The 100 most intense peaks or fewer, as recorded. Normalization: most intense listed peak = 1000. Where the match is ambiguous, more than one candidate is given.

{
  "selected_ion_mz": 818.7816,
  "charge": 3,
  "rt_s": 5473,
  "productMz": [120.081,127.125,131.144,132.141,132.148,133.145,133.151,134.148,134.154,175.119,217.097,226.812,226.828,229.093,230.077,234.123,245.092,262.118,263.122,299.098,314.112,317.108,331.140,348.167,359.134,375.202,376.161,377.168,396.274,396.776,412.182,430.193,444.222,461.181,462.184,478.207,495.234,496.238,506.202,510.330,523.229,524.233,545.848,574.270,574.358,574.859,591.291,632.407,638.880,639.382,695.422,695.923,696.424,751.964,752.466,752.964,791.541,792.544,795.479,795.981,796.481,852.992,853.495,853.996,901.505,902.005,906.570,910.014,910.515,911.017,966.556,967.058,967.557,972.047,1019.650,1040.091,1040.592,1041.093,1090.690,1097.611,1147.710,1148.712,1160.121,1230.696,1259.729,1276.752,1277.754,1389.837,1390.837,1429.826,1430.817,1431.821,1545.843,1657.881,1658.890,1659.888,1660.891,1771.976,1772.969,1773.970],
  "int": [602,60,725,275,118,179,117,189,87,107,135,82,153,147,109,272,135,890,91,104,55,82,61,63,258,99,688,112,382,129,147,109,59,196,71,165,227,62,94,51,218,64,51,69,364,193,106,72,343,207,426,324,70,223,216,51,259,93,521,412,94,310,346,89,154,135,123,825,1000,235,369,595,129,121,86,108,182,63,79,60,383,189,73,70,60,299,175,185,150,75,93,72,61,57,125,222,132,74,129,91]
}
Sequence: FNNFINDSLLEGAIDALK(tmtpro)R, 99%
Formula: C104[13C]7H177N27[15N]2O33
Cleavages seen: 15 of 18
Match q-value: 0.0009
Residues whose order the peaks leave open: F1-N2, A16-K18
Annotated peaks:
* 120.081 = imm(F)
* 127.125 = reporter ion
* 131.144 = reporter ion
* 132.141 = reporter ion
* 132.148 = reporter ion
* 133.145 = reporter ion
* 133.151 = reporter ion
* 134.148 = reporter ion
* 134.154 = reporter ion
* 175.119 = y1
* 229.093 = int NN
* 230.077 = int ND
* 234.123 = a2
* 245.092 = b2-NH3
* 262.118 = b2
* 263.122 = b2 13C
* 299.098 = int NDS-H2O
* 317.108 = int NDS
* 348.167 = a3
* 359.134 = b3-NH3
* 375.202 = int NFI
* 376.161 = b3
* 396.274 = y4 2+
* 396.776 = y4 2+ 13C
* 430.193 = int INDS
* 495.234 = a4
* 496.238 = a4 13C
* 506.202 = b4-NH3
* 510.330 = y6 2+
* 523.229 = b4
* 524.233 = b4 13C
* 545.848 = y7 2+
* 574.358 = y8 2+
* 574.859 = y8 2+ 13C
* 638.880 = y9 2+
* 639.382 = y9 2+ 13C
* 695.422 = y10 2+
* 695.923 = y10 2+ 13C
* 696.424 = y10 2+ 13C2
* 751.964 = y11 2+
* 752.466 = y11 2+ 13C
* 752.964 = y11 2+ 13C2
* 791.541 = y4
* 792.544 = y4 13C
* 795.479 = y12 2+
* 795.981 = y12 2+ 13C
* 796.481 = y12 2+ 13C2
* 852.992 = y13 2+
* 853.495 = y13 2+ 13C
* 853.996 = y13 2+ 13C2
* 901.505 = y14-NH3 2+
* 902.005 = y14-NH3 2+ 13C
* 906.570 = y5
* 910.014 = y14 2+
* 910.515 = y14 2+ 13C
* 911.017 = y14 2+ 13C2
* 966.556 = y15 2+
* 967.058 = y15 2+ 13C
* 967.557 = y15 2+ 13C2
* 1019.650 = y6
* 1040.091 = y16 2+
* 1040.592 = y16 2+ 13C
* 1041.093 = y16 2+ 13C2
* 1090.690 = y7
* 1147.710 = y8
* 1148.712 = y8 13C
* 1259.729 = y9-NH3
* 1276.752 = y9
* 1277.754 = y9 13C
* 1389.837 = y10
* 1390.837 = y10 13C

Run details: Digestion of the proteins employed trypsin. The measurements were made on Orbitrap Fusion Lumos.